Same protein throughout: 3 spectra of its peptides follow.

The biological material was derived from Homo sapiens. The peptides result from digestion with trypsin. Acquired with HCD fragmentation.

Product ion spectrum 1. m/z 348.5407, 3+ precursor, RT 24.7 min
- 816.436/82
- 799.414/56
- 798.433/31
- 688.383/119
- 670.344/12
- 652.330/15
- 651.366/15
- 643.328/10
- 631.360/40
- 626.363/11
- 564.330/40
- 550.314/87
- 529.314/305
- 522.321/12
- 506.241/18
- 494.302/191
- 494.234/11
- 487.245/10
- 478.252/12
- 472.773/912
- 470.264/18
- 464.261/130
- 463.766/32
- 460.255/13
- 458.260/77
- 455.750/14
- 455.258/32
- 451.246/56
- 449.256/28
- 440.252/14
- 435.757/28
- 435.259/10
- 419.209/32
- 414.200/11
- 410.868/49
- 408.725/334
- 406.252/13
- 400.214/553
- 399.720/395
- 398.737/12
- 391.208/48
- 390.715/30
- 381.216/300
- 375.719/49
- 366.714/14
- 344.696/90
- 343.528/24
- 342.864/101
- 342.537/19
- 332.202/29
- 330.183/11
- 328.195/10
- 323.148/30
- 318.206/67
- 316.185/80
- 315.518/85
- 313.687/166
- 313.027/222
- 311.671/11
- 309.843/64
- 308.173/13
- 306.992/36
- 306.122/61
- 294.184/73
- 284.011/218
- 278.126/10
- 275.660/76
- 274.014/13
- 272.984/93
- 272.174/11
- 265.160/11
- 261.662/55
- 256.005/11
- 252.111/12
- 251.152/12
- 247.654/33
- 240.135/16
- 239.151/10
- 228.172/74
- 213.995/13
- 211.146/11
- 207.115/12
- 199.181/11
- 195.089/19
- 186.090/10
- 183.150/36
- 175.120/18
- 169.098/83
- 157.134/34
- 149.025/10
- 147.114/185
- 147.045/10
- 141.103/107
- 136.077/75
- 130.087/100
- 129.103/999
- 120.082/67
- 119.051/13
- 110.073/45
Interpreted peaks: 147.114 y_1 | 294.184 y_2 | 381.216 y_3 | 494.302 y_4 | 247.654 y_4^2 | 631.360 y_5 | 316.185 y_5^2 | 688.383 y_6 | 344.696 y_6^2 | 816.436 y_7 | 408.725 y_7^2 | 472.773 y_8^2 | 315.518 y_8^3 | 228.172 b_2 | 550.314 b_5 | 275.660 b_5^2 | 332.202 b_6^2 | 375.719 b_7^2 | 449.256 b_8^2 | 129.103 y_1-18 | 130.087 y_1-17 | 798.433 y_7-18 | 799.414 y_7-17 | 399.720 y_7-18^2 | 400.214 y_7-17^2 | 463.766 y_8-18^2 | 464.261 y_8-17^2 | 211.146 b_2-17 | 366.714 b_7-18^2 | 440.252 b_8-18^2 | 522.321 a_5 | 342.537 p-18^3 | 342.864 p-17^3 | 186.090 int QG | 195.089 int GH | 251.152 int HI | 308.173 int GHI | 323.148 int QGH | 451.246 int KQGH | 110.073 imm H | 120.082 imm F
Rank 1: VKQGHISFK
Assignment confidence: 99%
Lower-ranked matches: none

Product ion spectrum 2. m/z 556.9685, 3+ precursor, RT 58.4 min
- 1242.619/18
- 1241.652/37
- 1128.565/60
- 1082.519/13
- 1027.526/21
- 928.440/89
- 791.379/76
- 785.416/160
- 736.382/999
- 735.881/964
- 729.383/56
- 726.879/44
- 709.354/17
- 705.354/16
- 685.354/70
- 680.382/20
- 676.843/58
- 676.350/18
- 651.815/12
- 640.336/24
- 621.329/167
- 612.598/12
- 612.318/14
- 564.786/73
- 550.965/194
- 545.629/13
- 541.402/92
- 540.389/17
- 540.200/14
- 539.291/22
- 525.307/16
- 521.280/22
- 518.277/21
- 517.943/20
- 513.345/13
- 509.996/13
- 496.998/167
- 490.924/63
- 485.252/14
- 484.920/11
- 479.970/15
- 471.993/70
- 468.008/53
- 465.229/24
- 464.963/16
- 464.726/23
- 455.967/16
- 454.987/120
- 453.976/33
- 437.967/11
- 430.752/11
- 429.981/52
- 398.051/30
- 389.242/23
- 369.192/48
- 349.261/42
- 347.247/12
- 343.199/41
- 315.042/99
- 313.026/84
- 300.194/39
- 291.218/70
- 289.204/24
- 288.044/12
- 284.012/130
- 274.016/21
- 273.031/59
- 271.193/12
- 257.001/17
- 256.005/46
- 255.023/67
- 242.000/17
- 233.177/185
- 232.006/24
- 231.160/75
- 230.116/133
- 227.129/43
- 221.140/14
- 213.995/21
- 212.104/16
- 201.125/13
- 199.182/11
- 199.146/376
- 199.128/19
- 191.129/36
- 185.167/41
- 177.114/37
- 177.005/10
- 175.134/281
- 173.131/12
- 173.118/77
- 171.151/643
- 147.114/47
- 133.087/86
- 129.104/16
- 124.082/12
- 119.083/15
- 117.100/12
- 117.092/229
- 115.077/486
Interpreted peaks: 147.114 y_1 | 389.242 y_3 | 791.379 y_7 | 928.440 y_8 | 464.726 y_8^2 | 1128.565 y_10 | 564.786 y_10^2 | 1241.652 y_11 | 621.329 y_11^2 | 685.354 y_12^2 | 735.881 y_13^2 | 490.924 y_13^3 | 785.416 y_14^2 | 199.146 b_2 | 300.194 b_3 | 129.104 y_1-18 | 612.318 y_11-18^2 | 676.350 y_12-18^2 | 676.843 y_12-17^2 | 726.879 y_13-18^2 | 430.752 b_8-18^2 | 171.151 a_2 | 550.965 p-18^3 | 343.199 int TQI | 465.229 y_8^2+i | 736.382 y_13^2+i
Rank 1: VVTQITVHSAEDLEK
Assignment confidence: 99%
Lower-ranked matches: none

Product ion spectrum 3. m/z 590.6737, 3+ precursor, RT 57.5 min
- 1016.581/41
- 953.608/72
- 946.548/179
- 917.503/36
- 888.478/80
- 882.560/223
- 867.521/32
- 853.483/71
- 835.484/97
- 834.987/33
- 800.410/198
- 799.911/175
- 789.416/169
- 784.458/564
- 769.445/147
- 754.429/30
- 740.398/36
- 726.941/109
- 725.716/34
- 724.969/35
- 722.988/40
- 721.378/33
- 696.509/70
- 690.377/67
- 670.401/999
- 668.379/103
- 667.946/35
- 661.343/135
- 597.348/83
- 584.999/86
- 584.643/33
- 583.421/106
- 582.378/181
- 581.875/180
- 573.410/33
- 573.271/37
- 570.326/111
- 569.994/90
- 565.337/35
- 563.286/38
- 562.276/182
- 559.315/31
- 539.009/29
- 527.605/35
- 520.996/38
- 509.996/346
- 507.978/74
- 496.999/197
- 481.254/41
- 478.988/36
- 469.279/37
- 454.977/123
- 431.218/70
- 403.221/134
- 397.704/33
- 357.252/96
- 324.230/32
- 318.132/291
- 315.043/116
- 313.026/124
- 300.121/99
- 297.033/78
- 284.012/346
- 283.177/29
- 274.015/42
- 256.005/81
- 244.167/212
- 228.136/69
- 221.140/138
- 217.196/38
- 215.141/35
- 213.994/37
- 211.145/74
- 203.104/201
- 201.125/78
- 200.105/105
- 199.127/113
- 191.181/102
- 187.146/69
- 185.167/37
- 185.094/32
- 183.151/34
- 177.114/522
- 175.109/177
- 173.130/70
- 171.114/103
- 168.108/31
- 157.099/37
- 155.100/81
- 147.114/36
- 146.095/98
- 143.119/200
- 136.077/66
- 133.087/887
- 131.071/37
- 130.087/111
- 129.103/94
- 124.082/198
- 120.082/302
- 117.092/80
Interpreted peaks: 147.114 y_1 | 690.377 y_5 | 917.503 y_7 | 1016.581 y_8 | 565.337 y_9^2 | 670.401 y_11^2 | 726.941 y_12^2 | 784.458 y_13^2 | 834.987 y_14^2 | 203.104 b_2 | 318.132 b_3 | 431.218 b_4 | 129.103 y_1-18 | 130.087 y_1-17 | 185.094 b_2-18 | 300.121 b_3-18 | 175.109 a_2 | 403.221 a_4 | 584.999 p-17^3 | 324.230 int IPI
Rank 1: TTDIPIIVQVWNSRK
Assignment confidence: 99%
Lower-ranked matches: none

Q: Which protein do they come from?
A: Calpain-6 (CAPN6, Q9Y6Q1).

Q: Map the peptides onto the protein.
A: VVTQITVHSAEDLEK (516-530), TTDIPIIVQVWNSRK (573-587), VKQGHISFK (623-631).

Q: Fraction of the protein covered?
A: Covered: 39 of 641 residues = 6%.